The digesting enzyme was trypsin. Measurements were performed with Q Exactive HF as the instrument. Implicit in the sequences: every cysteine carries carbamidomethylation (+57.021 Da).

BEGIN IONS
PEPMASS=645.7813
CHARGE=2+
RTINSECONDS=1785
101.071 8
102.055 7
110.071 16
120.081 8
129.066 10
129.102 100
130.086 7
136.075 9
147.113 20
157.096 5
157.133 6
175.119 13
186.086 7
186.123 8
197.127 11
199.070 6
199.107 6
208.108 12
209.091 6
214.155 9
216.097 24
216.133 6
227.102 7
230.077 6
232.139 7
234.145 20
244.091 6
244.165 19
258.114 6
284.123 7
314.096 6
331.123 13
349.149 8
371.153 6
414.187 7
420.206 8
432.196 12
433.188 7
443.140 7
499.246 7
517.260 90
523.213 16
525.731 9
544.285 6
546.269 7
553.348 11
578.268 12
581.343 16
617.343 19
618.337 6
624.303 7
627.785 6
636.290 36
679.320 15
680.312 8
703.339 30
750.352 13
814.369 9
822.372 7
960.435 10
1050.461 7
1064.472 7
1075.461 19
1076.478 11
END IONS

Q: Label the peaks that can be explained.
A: {"y(1)+": 147.113, "y(2)+": 234.145, "y(4)+": 420.206, "y(5)+": 517.260, "y(6)+": 703.339, "y(8)+": 960.435, "y(9)+": 1075.461, "b(2)+": 216.097, "b(3)+": 331.123, "y(1)-H2O+": 129.102, "y(1)-NH3+": 130.086, "y(2)-H2O+": 216.133, "y(5)-H2O+": 499.246, "y(7)-NH3+": 814.369, "b(2)-NH3+": 199.070, "b(3)-NH3+": 314.096, "b(4)-NH3+": 443.140, "int(PGE)": 284.123, "int(PGES)": 371.153, "Q immonium": 101.071, "E immonium": 102.055}

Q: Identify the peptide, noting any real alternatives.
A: TNDEQWPGESK
Estimated probability: 99%

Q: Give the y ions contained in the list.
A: y1, y2, y4, y5, y6, y8 and y9.

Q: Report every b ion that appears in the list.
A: b2 and b3.

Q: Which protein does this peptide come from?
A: Eukaryotic initiation factor 4A (A0A7M7Q204), residues 5 to 15.

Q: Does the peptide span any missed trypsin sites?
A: None were missed.